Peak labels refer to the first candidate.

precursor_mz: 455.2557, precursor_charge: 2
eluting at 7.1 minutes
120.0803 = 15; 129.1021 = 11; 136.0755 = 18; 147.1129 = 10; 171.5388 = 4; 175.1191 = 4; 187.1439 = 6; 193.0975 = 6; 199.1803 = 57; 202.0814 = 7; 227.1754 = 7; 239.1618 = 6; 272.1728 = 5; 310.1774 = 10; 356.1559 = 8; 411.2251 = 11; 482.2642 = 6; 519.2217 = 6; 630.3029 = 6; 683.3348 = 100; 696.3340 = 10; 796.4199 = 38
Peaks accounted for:
y6	683.3348
a2	199.1803
y7	796.4199
imm. Y	136.0755
y1-H2O	129.1021
y3	411.2251
y1	147.1129
y2	310.1774
b2	227.1754
internal-SN	202.0814
y4	482.2642
Sequences that fit:
- IISNATYK, probability 0.99
Formula: C41H68N10O13; Mass error: +0.1 ppm; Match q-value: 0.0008; Source protein: Vascular endothelial growth factor receptor 1 (FLT1, P17948); Species: Homo sapiens; Specificity: one end was not made by the enzyme; Residues whose order the peaks leave open: S3-N4

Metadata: The sample comes from Homo sapiens. The study tests whether human amniotic fluid glycoproteins bind the macrophage galactose-type C-type lectin (MGL, CLEC10A), a possible immunoregulatory route during pregnancy. Amniotic fluid proteins were isolated by MGL pull-down and by the GalNAc-binding lectins WFL and VVL, and identified by LC-MS/MS. MGL-isolated proteins were also separated by gel into fractions. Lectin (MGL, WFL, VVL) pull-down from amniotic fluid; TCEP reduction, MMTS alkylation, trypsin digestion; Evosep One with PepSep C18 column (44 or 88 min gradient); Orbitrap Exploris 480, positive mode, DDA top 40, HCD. Recorded for this sample: material: amniotic fluid. Protease: trypsin. Instrument | Orbitrap Exploris 480.